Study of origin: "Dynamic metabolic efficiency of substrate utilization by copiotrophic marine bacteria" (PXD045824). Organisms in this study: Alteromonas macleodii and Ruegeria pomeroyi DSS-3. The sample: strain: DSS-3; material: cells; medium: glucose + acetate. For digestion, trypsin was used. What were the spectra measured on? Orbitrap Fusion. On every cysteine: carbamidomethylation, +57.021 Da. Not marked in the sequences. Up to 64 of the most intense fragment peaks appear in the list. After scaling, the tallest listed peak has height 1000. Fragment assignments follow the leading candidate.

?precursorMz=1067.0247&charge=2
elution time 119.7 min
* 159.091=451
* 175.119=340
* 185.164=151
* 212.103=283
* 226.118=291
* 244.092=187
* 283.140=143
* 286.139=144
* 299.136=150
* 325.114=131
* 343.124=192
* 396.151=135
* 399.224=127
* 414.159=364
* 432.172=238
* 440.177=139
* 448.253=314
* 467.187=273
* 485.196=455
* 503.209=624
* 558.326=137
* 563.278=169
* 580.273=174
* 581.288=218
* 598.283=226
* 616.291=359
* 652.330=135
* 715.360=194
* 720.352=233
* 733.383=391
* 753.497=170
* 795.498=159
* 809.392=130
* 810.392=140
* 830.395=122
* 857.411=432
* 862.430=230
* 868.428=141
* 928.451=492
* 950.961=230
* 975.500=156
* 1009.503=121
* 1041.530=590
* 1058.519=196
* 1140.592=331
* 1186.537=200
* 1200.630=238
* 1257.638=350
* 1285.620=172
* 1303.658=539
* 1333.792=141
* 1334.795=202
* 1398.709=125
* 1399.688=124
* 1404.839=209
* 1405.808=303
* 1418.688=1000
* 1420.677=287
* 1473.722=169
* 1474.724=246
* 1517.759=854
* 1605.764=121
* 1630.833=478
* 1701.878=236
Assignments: 720.35 -> y6+ | 857.41 -> y7+ +H | 928.45 -> y8+ +A | 1041.53 -> y9+ +L | 1140.59 -> y10+ +V | 1303.66 -> y11+ +Y | 652.33 -> y11++ | 1418.69 -> y12+ +D | 1517.76 -> y13+ +V | 1630.83 -> y14+ +L | 1701.88 -> y15+ +A | 1009.50 -> y19++ | 432.17 -> b5+ | 503.21 -> b6+ +A | 616.29 -> b7+ +L | 715.36 -> b8+ +V | 830.40 -> b9+ +D | 950.96 -> b18++ | 343.12 -> b4-H2O+ | 414.16 -> b5-H2O+ | 485.20 -> b6-H2O+ | 598.28 -> b7-H2O+ | 1058.52 -> precursor-NH3++ | 399.22 -> int(ALVD)
Peptide: DGSTAALVDYVLAHRDTDLT
Probability correct: 99%
PTMs: none; Molecular formula: C91H145N25O34; Calculated mass: 2132.0386 Da; Mass error: -1.7 ppm; Share of listed intensity explained: 52%; Bond coverage: 12 of 19; Protein's organism: Ruegeria pomeroyi; Order not shown by the fragments: G2-A5, R15-D18, L19-T20
Likely also present: LVSLALRPAPVTDAWMSEGPQLEGIDTATR, charge 3, m/z 1065.55; its peaks: 175.12 -> y1+ | 448.25 -> y4+ | 563.28 -> y5+ | 733.38 -> y7+ | 753.50 -> b7+ | 862.43 -> y8+ | 1257.64 -> y12+ | 1473.72 -> y14+